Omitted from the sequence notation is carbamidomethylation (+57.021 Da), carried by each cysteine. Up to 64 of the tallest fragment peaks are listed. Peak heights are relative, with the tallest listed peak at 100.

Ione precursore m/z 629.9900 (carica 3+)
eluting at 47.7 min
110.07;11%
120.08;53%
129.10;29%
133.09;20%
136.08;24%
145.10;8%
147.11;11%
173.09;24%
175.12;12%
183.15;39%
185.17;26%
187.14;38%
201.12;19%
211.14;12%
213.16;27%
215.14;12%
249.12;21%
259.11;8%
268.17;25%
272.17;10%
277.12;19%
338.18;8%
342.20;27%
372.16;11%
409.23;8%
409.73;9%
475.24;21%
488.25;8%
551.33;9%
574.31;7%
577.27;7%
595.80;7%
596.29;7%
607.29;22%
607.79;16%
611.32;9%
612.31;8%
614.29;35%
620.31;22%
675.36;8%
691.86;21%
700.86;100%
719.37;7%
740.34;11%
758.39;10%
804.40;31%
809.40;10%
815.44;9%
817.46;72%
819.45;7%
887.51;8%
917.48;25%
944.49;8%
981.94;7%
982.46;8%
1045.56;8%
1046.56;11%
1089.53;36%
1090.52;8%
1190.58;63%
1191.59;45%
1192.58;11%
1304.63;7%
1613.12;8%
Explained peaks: 110.07 imm(H), 136.08 imm(Y), 145.10 a2, 173.09 b2, 175.12 y1, 268.17 b3-H2O, 338.18 y2, 475.24 y3, 574.31 y4, 595.80 y10++, 675.36 y5, 691.86 y12-H2O++, 700.86 y12++, 804.40 y6, 917.48 y7, 1089.53 y9, 1190.58 y10
Putative peptide: ATISN[Deamidated]PITGDLETVHYR
How sure: likely
Other candidates: ATISNPITGDLETVHYR isolated at M+1 (unlikely)
Protein match: Prolyl 4-hydroxylase subunit alpha-1 (P4HA1, P13674)
Residues: 363-379
Taxon: Homo sapiens

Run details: Sample organism: Homo sapiens. Digested with trypsin. Fragmented by HCD.